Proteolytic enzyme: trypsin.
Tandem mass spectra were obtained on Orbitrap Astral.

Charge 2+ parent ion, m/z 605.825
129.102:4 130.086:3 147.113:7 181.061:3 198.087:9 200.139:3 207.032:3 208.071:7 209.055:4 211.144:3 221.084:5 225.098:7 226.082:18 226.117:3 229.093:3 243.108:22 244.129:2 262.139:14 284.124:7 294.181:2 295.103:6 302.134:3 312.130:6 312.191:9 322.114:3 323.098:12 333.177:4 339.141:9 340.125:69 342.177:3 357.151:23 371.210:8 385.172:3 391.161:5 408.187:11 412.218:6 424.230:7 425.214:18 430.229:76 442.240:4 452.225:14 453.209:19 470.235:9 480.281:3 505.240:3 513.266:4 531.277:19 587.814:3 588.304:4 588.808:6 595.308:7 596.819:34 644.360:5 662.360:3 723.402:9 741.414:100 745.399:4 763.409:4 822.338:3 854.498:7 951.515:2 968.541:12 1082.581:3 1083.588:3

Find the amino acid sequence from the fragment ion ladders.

Since the precursor at m/z 605.825 has charge 2+, its neutral mass is 1209.635 Da.

y ladder, read from the C-terminal end, beginning with water plus a proton (19.018):
y1 147.113: +128.095 = K
y2 262.139: +115.026 = D
y3 333.177: +71.038 = A
y4 430.229: +97.052 = P
y5 531.277: +101.048 = T
y6 644.360: +113.083 = L/I
y7 741.414: +97.054 = P
y8 854.498: +113.084 = L/I
y9 968.541: +114.043 = N
y10 1082.581: +114.040 = N
Delta (MH+ - last y): 128.06 = Q

In the b series, reading runs from the N-terminus and begins at a proton (1.007):
b2 243.108: +242.101 = perhaps N + Q (order unknown)
b3 357.151: +114.043 = N
b4 470.235: +113.084 = L/I

The matched peptide is QNNLPLTPADK, calculated mass 1209.635 Da. The masses do not tell L from I, so that choice is not read from the ladders.

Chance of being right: 0.99
Ion assignments: 147.11 y1, 262.14 y2, 333.18 y3, 430.23 y4, 531.28 y5, 644.36 y6, 741.41 y7, 371.21 y7++, 854.50 y8, 968.54 y9, 1082.58 y10, 243.11 b2, 357.15 b3, 470.24 b4, 129.10 y1-H2O, 130.09 y1-NH3, 244.13 y2-H2O, 412.22 y4-H2O, 513.27 y5-H2O, 723.40 y7-H2O, 951.52 y9-NH3, 225.10 b2-H2O, 226.08 b2-NH3, 339.14 b3-H2O, 340.13 b3-NH3, 452.23 b4-H2O, 453.21 b4-NH3, 662.36 b6-H2O, 763.41 b7-H2O, 442.24 a4, 596.82 prec-H2O++, 211.14 LP internal, 229.09 NN internal, 284.12 PAD internal, 294.18 PLT-H2O internal, 312.19 PLT internal, 342.18 NNL internal, 385.17 TPAD internal, 480.28 PLTPA internal, 595.31 PLTPAD internal, 1083.59 y10 isotope